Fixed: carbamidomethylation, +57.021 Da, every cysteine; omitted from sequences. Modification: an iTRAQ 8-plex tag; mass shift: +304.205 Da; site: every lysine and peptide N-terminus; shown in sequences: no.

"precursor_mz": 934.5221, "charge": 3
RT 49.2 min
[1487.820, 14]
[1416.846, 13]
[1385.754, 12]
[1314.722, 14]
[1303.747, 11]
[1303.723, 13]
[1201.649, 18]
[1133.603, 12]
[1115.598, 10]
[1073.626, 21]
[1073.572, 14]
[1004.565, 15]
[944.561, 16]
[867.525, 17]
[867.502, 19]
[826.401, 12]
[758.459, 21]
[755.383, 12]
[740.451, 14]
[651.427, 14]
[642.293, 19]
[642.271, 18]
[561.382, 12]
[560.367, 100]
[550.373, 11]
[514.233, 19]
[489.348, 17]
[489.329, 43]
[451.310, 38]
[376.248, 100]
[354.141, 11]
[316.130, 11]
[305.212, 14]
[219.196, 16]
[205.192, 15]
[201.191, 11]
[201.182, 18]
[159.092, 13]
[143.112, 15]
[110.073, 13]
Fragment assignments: y1 +K 451.31 | y2 +V 550.37 | y3 +T 651.43 | y5 +SE 867.50 | y6 +H 1004.57 | y7 +E 1133.60 | y9 +GL 1303.72 | y11 +AL 1487.82 | b1 +A 376.25 | b2 +L 489.33 | b3 +A 560.37 | b5 +PT 758.46 | b6 +W 944.56 | b7 +E 1073.57 | b8 +Q 1201.65 | b9 +L 1314.72 | b10 +A 1385.75 | y7-H2O 1115.60 | b5-H2O 740.45 | internal EHS 354.14 | H immonium 110.07 | W immonium 159.09 | tag ion 305.21
Best hit: ALAPTWEQLALGLEHSETVK
Certainty: 99%
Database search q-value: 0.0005; Protein match: protein disulfide-isomerase (TXNDC5, A0ABI7XHH0); Taxon: Felis catus; Neutral mass: 2800.544 Da; Stretches of unproven order: P4-T5, G12-L13, S16-E17

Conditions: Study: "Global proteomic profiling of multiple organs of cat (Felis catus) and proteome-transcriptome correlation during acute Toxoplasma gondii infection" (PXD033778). Taxon: Felis catus. Sample conditions: time: 7 days post-infection. The enzyme used for digestion was trypsin. Spectra from TripleTOF 5600.